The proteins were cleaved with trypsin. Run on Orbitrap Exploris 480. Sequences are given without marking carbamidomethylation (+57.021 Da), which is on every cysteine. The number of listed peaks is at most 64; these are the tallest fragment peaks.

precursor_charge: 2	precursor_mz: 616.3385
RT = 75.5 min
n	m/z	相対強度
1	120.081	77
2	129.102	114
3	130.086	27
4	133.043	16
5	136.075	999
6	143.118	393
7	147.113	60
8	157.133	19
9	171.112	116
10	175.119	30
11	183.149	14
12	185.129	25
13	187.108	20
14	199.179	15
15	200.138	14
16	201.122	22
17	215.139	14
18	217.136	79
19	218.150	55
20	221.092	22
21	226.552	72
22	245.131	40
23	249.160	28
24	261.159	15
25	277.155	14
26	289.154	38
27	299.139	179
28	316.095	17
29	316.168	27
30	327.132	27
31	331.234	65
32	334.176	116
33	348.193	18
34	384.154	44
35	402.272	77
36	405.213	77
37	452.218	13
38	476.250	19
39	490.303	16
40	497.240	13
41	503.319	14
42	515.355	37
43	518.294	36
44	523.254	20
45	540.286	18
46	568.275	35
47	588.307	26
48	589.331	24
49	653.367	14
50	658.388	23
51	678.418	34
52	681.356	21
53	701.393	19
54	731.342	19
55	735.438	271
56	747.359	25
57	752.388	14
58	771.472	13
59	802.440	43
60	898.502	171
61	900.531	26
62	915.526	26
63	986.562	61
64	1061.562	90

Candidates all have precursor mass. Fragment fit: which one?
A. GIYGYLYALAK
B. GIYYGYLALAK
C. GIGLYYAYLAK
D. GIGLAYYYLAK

Best fit: B

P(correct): 0.99
Labelled peaks:
147.113  y(1) +K
218.150  y(2) +A
331.234  y(3) +L
402.272  y(4) +A
515.355  y(5) +L
678.418  y(6) +Y
735.438  y(7) +G
898.502  y(8) +Y
1061.562  y(9) +Y
171.112  b(2) +GI
334.176  b(3) +Y
497.240  b(4) +Y
129.102  y(1)-H2O
130.086  y(1)-NH3
200.138  y(2)-H2O
201.122  y(2)-NH3
316.168  b(3)-H2O
143.118  a(2)
157.133  internal LA-CO
185.129  internal LA
221.092  internal YG
249.160  internal IY-CO
277.155  internal IY
299.139  internal YY-CO
327.132  internal YY
348.193  internal YLA
384.154  internal YYG
405.213  internal GYLA
136.075  imm Y